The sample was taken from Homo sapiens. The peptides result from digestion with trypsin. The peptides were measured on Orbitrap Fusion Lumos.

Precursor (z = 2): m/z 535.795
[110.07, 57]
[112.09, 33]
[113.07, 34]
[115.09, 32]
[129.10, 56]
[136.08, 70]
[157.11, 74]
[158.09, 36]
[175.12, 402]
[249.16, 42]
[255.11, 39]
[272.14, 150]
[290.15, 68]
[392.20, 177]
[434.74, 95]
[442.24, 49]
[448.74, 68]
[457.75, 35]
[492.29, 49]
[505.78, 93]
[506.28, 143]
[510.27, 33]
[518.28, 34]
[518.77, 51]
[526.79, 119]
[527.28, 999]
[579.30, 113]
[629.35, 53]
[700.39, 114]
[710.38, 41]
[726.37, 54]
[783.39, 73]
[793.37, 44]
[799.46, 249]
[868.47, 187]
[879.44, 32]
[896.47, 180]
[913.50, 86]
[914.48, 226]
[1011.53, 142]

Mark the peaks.
175.12 = y1 +R | 492.29 = y4 +FGI | 629.35 = y5 +H | 700.39 = y6 +A | 799.46 = y7 +V | 914.48 = y8 +D | 457.75 = y8++ | 272.14 = b2 +RD | 442.24 = b4 +VA | 579.30 = b5 +H | 290.15 = b5++ | 726.37 = b6 +F | 783.39 = b7 +G | 392.20 = b7++ | 896.47 = b8 +I | 448.74 = b8++ | 157.11 = y1-H2O | 158.09 = y1-NH3 | 255.11 = b2-NH3 | 879.44 = b8-NH3 | 526.79 = parent-H2O++ | 527.28 = parent-NH3++ | 110.07 = imm. H | 112.09 = imm. R-NH3

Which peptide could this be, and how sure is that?
RDVAHFGIR (0.99)

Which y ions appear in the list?
y1, y4, y5, y6, y7 and y8.

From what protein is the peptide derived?
Retinol dehydrogenase 5 (RDH5, Q92781), residues 191 to 199.